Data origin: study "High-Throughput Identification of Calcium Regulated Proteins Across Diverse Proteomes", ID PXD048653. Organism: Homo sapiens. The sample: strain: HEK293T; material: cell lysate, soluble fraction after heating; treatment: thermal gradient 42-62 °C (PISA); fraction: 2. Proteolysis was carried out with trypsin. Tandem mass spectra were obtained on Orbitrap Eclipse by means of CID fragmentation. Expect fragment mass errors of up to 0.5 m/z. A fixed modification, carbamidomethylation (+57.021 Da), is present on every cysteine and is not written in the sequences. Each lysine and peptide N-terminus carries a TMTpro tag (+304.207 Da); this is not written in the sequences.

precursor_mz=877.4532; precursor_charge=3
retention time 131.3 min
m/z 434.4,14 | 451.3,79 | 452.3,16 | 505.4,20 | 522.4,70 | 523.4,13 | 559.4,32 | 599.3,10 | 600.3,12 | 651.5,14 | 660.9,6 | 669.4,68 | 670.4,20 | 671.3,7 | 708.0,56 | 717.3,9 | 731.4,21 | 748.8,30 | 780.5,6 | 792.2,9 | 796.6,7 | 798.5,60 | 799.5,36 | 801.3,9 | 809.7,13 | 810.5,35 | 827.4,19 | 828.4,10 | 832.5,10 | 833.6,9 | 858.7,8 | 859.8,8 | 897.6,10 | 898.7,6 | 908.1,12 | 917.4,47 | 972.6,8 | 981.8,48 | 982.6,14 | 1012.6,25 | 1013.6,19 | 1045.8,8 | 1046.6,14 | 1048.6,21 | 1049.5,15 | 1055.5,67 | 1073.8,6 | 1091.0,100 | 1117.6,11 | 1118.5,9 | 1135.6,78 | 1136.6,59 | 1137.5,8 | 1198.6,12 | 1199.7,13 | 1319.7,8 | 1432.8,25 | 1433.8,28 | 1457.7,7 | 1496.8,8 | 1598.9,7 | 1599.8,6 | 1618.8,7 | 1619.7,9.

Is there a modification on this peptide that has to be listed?
No, none.

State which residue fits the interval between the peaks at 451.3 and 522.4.
Gap 71.1: alanine (A), residue mass 71.0.

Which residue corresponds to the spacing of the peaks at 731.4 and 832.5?
Gap 101.1: threonine (T), residue mass 101.0.

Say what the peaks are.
{"y1": 451.3, "b8": 1135.6, "y2": 522.4, "y3": 669.4, "b16^2+": 1055.5, "y4": 798.5, "b8 13C": 1136.6, "b11-H2O^2+": 708.0, "b15^2+": 981.8, "b14^2+": 917.4, "y4 13C": 799.5, "y10^2+": 748.8, "b11 13C": 1433.8, "y6": 1012.6, "b11": 1432.8, "b7": 1048.6, "b4": 731.4, "b2": 505.4, "y3 13C": 670.4, "y6 13C": 1013.6, "y1 13C": 452.3, "b7 13C": 1049.5, "b10-H2O^2+ or y3-H2O": 651.5, "b1 or y1-NH3": 434.4, "y2 13C": 523.4, "y7": 1198.6, "b14-H2O^2+": 908.1, "b8-H2O": 1117.6, "y5": 897.6, "b5": 832.5, "b11^2+": 717.3, "y11^2+": 792.2, "b8-H2O 13C": 1118.5, "b10": 1319.7, "b13-H2O^2+": 858.7, "b15-H2O^2+": 972.6, "b12": 1618.8, "y5 13C": 898.7, "y4-H2O": 780.5}

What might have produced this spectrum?
EAPETDTSPSLWDVEFAK, 0.99

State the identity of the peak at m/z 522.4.
m/z 522.4 is assigned as y2, that is, the last 2 residues (AK), charge 1+.